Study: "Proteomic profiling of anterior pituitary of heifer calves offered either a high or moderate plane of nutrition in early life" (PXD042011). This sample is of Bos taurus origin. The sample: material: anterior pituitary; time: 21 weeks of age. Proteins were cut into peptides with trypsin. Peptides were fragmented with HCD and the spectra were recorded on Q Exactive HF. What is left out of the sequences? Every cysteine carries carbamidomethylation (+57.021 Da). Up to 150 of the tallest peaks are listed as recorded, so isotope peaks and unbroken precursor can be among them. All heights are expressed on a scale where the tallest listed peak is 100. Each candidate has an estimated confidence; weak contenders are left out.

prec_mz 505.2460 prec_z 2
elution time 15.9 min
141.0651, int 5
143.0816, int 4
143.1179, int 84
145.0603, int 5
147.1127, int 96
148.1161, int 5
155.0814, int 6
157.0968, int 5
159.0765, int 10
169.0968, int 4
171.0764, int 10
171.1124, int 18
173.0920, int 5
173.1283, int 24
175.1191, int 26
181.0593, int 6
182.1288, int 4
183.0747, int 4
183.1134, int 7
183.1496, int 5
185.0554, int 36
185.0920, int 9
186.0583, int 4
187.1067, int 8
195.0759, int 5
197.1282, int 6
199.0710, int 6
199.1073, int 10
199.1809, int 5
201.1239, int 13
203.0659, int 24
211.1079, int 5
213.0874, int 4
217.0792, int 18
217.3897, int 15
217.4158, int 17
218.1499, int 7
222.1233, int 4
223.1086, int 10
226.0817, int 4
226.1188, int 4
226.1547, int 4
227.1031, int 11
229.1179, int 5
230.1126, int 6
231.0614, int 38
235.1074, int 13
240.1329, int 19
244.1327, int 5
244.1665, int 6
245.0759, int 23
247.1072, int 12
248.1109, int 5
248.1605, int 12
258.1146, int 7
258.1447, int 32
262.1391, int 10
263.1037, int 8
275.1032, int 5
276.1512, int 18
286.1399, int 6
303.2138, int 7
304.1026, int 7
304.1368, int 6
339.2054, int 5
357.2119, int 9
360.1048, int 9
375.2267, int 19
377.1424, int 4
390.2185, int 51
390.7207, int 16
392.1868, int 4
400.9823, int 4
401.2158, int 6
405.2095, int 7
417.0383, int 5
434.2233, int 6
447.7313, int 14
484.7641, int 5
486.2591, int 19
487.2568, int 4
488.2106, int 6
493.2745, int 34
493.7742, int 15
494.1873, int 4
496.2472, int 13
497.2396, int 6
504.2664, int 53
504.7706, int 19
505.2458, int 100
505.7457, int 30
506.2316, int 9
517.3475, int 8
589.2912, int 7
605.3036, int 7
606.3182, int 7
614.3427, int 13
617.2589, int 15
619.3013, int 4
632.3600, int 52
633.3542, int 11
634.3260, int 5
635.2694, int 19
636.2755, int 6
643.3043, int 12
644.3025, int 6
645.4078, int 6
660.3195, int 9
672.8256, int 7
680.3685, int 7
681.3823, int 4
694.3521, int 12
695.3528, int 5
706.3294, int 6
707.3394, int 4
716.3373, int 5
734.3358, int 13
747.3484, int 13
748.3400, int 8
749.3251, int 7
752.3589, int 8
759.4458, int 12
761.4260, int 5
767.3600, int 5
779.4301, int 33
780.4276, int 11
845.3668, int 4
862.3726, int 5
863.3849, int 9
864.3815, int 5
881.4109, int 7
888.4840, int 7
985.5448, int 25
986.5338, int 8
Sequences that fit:
- DDFKEVEK (confidence 99%)
Mods: none | Calculated monoisotopic mass: 1008.4764 Da | Mass error: +1.0 ppm | Share of listed intensity explained: 39% | Bonds covered: 6 of 7 | Species: Bos taurus | Order not shown by the fragments: K4-E5
Ion assignments:
505.25 → precursor²⁺
147.11 → y(1)
632.36 → y(5)
390.22 → y(6)²⁺
231.06 → b(2)
779.43 → y(6)
258.14 → y(2)-H2O
505.75 → precursor²⁺+i
203.07 → a(2)
486.26 → y(4)-H2O
635.27 → b(5)
375.23 → y(3)
276.15 → y(2)
390.72 → y(6)²⁺+i
617.26 → b(5)-H2O
447.73 → y(7)²⁺
734.34 → b(6)
614.34 → y(5)-H2O
496.25 → precursor-H2O²⁺
780.43 → y(6)+i
863.38 → b(7)
357.21 → y(3)-H2O
488.21 → b(4)-H2O
636.28 → b(5)+i
761.43 → y(6)-H2O
148.12 → y(1)+i
864.38 → b(7)+i
845.37 → b(7)-H2O